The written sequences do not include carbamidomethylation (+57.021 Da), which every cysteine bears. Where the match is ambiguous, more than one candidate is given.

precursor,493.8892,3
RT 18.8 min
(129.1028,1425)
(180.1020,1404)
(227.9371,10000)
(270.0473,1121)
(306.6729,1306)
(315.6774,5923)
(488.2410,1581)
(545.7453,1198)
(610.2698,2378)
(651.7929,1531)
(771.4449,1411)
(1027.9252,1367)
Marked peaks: 315.6774 [y4 2+]; 488.2410 [y7 2+ +TED]; 545.7453 [y8 2+ +D]; 610.2698 [y9 2+ +E]
Candidate sequences: {"LM(ox)EDTEDW(ox)RPR": "less likely"}
Measured neutral mass: 1478.646 Da

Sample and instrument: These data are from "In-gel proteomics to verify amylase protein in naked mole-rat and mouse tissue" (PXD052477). Species in the dataset: Mus musculus and Heterocephalus glaber. Experimental condition: extract: in-gel tryptic digest. The sample was digested using trypsin. Note that the data were acquired on Orbitrap Exploris 480 with HCD fragmentation.